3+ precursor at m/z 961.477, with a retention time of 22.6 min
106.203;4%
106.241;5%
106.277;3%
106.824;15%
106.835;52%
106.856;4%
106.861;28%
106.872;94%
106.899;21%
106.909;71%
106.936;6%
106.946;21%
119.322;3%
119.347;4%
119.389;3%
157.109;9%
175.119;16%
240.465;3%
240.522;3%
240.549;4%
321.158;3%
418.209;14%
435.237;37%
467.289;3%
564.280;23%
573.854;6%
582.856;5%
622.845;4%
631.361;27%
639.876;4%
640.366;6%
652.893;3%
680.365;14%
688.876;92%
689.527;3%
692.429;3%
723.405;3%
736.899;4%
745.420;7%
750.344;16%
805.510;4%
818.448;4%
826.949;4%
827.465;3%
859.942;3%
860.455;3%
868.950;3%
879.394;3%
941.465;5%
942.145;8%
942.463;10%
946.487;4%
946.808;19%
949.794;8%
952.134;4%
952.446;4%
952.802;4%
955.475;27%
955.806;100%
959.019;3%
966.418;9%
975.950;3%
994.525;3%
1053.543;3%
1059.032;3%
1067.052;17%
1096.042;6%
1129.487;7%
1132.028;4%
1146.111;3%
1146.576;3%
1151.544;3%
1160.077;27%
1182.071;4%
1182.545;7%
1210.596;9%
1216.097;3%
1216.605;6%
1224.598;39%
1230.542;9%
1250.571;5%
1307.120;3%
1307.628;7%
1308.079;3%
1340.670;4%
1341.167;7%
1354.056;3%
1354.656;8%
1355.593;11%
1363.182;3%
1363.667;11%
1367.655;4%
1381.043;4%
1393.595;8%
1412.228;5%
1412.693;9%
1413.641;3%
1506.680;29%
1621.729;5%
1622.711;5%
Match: no reliable match

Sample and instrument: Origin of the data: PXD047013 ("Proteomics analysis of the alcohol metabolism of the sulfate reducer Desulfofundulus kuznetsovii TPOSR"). The biological material was derived from Desulfofundulus sp. TPOSR. Sample conditions: strain: TPOSR (DSM 110707); genome: GCF_011393055.1; material: cells; treatment: lactate (20 mM) as electron donor; time: mid-exponential phase. Digestion was done with trypsin. The peptide ions were fragmented by HCD; the mass spectrometer was Orbitrap Exploris 480.